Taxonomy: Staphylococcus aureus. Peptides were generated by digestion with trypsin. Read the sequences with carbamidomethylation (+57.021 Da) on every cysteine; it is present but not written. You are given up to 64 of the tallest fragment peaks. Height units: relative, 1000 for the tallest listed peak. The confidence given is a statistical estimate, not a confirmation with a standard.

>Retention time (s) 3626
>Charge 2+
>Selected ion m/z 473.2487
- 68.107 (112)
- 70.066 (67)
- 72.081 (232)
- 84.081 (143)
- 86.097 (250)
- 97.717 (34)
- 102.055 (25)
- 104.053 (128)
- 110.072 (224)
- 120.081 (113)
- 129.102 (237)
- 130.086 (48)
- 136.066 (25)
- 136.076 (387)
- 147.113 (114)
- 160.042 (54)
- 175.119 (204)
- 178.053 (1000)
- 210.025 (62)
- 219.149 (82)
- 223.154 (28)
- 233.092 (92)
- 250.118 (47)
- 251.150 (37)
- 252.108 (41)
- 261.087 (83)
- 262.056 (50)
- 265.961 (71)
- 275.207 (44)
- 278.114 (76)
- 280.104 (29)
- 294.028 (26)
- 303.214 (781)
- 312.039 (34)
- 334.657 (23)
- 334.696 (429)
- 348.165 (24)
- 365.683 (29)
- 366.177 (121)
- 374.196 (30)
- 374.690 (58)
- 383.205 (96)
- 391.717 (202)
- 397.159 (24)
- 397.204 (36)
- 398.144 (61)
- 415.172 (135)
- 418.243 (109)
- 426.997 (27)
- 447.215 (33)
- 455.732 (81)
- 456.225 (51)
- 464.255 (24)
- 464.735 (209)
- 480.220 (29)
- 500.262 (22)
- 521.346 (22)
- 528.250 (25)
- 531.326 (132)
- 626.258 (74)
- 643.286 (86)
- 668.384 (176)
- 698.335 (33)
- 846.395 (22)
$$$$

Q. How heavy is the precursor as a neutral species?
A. Taking the proton mass 1.00728 off the m/z and then multiplying by 2 gives 944.483 Da.

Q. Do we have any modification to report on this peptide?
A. No modifications to list.

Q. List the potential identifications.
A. YNHLDKR, 99%

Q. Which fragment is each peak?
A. 84.081 (imm(K-NH3)); 86.097 (imm(L/I)); 110.072 (imm(H)); 136.076 (imm(Y)); 175.119 (y1); 223.154 (int. HL-CO); 250.118 (a2); 251.150 (int. HL); 252.108 (int. NH); 261.087 (b2-NH3); 278.114 (b2); 303.214 (y2); 334.696 (y5++); 366.177 (int. HLD); 383.205 (y6-NH3++); 391.717 (y6++); 397.159 (b3-H2O); 398.144 (b3-NH3); 415.172 (b3); 418.243 (y3); 464.735 (parent-NH3++); 480.220 (int. NHLD); 531.326 (y4); 626.258 (b5-NH3); 643.286 (b5); 668.384 (y5)

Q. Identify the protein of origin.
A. 2,3-bisphosphoglycerate-dependent phosphoglycerate mutase (gpmA, P65708), residues 138 to 144.

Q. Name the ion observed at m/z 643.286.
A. m/z 643.286 corresponds to b5, i.e. the first 5 residues (YNHLD), charge 1+.

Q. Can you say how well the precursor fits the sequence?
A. Referenced to the computed m/z of 473.2487, the error is 0.0 ppm.